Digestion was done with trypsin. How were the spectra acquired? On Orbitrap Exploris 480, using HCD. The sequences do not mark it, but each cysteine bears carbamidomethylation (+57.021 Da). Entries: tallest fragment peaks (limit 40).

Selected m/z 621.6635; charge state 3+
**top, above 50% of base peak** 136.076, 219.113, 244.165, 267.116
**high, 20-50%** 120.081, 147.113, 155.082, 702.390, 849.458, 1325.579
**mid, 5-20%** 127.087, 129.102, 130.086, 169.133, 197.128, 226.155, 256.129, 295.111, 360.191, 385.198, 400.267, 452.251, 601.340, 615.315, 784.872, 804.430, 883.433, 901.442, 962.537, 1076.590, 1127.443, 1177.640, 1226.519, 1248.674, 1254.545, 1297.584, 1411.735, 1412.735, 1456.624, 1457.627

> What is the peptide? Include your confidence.
1. PGTPVYATNLFTSNPRK [good, 95%]

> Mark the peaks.
120.081: immonium F
127.087: a2+
129.102: y1-H2O+
130.086: y1-NH3+
136.076: immonium Y
147.113: y1+
155.082: b2+
169.133: int(PV-CO)
197.128: int(PV)
256.129: b3+
360.191: int(PVY)
400.267: y3+
452.251: b5+
601.340: y5+
615.315: b6+
702.390: y6+
804.430: y14++
849.458: y7+
883.433: b9-H2O+
901.442: b9+
962.537: y8+
1076.590: y9+
1177.640: y10+
1248.674: y11+
1411.735: y12+
1412.735: y12+ isotope

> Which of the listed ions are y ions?
y1, y3, y5, y6, y7, y8, y9, y10, y11, y12 and y14.